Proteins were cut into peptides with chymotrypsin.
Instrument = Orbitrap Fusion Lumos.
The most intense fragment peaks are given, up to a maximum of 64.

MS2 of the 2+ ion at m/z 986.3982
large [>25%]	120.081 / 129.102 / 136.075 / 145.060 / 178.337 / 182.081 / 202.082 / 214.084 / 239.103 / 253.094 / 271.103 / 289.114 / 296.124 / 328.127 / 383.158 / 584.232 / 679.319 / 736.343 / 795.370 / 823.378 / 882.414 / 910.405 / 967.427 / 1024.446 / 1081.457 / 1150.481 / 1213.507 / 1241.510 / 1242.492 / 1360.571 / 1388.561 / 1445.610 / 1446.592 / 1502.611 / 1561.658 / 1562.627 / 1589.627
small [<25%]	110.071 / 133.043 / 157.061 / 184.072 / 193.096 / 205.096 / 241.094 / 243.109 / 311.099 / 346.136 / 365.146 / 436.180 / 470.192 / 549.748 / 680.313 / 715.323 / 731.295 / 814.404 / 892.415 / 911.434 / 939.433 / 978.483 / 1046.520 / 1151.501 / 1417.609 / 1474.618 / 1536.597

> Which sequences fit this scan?
1. SGGSFSRGSSGGGC[Carbamidomethyl]FGGSSGGY	high, 99%

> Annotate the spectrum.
[(182.081, "y1 +Y"), (239.103, "y2 +G"), (296.124, "y3 +G"), (383.158, "y4 +S"), (470.192, "y5 +S"), (584.232, "y7 +GG"), (731.295, "y8 +F"), (1536.597, "y17"), (145.060, "b2 +SG"), (202.082, "b3 +G"), (289.114, "b4 +S"), (436.180, "b5 +F"), (679.319, "b7 +SR"), (736.343, "b8 +G"), (823.378, "b9 +S"), (910.405, "b10 +S"), (967.427, "b11 +G"), (1024.446, "b12 +G"), (1081.457, "b13 +G"), (1241.510, "b14 +C[Carbamidomethyl]"), (1388.561, "b15 +F"), (1445.610, "b16 +G"), (1502.611, "b17 +G"), (1589.627, "b18 +S"), (365.146, "y4-H2O"), (184.072, "b3-H2O"), (271.103, "b4-H2O"), (795.370, "a9"), (939.433, "a11"), (1213.507, "a14"), (1360.571, "a15"), (1474.618, "a17"), (205.096, "internal-FG"), (120.081, "F immonium"), (133.043, "C(cam) immonium"), (136.075, "Y immonium")]